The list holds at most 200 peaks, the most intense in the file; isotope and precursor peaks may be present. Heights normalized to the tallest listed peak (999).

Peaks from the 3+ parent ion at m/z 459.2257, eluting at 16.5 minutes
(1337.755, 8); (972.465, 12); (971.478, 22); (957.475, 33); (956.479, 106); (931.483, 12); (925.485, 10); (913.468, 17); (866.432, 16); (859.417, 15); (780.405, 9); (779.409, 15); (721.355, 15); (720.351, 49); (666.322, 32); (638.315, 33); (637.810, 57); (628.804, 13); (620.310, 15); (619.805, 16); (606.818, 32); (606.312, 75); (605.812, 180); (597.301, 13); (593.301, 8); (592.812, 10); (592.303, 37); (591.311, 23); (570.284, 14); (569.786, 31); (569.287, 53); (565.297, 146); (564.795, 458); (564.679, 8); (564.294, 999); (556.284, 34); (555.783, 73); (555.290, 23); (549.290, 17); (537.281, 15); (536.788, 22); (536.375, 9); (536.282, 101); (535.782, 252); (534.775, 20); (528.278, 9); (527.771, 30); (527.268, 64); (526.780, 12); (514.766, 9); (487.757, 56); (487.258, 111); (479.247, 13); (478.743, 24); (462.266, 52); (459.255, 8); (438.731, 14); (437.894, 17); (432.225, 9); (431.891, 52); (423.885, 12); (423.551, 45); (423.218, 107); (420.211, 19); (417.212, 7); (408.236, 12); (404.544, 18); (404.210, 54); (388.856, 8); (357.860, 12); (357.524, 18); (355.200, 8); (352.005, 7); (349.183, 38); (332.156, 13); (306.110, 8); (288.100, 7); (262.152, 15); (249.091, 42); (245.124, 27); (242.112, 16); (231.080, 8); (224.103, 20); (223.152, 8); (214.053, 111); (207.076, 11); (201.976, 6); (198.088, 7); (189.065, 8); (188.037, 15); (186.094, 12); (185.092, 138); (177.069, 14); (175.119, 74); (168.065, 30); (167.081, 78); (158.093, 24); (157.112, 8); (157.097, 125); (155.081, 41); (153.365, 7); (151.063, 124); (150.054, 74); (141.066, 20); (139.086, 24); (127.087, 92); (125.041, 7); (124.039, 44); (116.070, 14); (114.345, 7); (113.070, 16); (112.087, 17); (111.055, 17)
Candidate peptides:
- TM[+15.9949]GPPREELSSR: 99%
Share of listed intensity explained: 70%; Bonds covered: 11 of 11; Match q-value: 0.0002; Precursor neutral mass: 1374.655 Da; Termini: one end was not made by the enzyme; Residues the ladder does not order: none
Assigned peaks:
175.119 → y1
262.152 → y2
349.183 → y3
462.266 → y4
591.311 → y5
720.351 → y6
438.731 → y7²⁺
487.258 → y8²⁺
535.782 → y9²⁺
357.524 → y9³⁺
564.294 → y10²⁺
637.810 → y11²⁺
249.091 → b2
306.110 → b3
158.093 → y1-NH3
245.124 → y2-NH3
332.156 → y3-NH3
859.417 → y7-NH3
956.479 → y8-NH3
478.743 → y8-NH3²⁺
526.780 → y9-H2O²⁺
527.268 → y9-NH3²⁺
555.290 → y10-H2O²⁺
555.783 → y10-NH3²⁺
605.812 → y11-CH4SO²⁺
628.804 → y11-H2O²⁺
185.092 → b2-CH4SO
231.080 → b2-H2O
242.112 → b3-CH4SO
288.100 → b3-H2O
437.894 → p-CH4SO³⁺
127.087 → int(GP-CO)
155.081 → int(GP)
408.236 → int(GPPR)
528.278 → int(REEL)
112.087 → Imm-R-NH3
186.094 → b2-CH4SO M+1
357.860 → y9³⁺ M+1
479.247 → y8-NH3²⁺ M+1
487.757 → y8²⁺ M+1
527.771 → y9-NH3²⁺ M+1
536.282 → y9²⁺ M+1
536.788 → y9²⁺ M+2
556.284 → y10-NH3²⁺ M+1
564.795 → y10²⁺ M+1
565.297 → y10²⁺ M+2
606.312 → y11-CH4SO²⁺ M+1
606.818 → y11-CH4SO²⁺ M+2
638.315 → y11²⁺ M+1
721.355 → y6 M+1
957.475 → y8-NH3 M+1

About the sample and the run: Taxon: Homo sapiens. The sample: material: urine; method: Orbitrap Exploris 480, FAIMS 3 compensation voltages, 180 min gradient. Protein digestion was performed with trypsin. Fragmentation mode: HCD.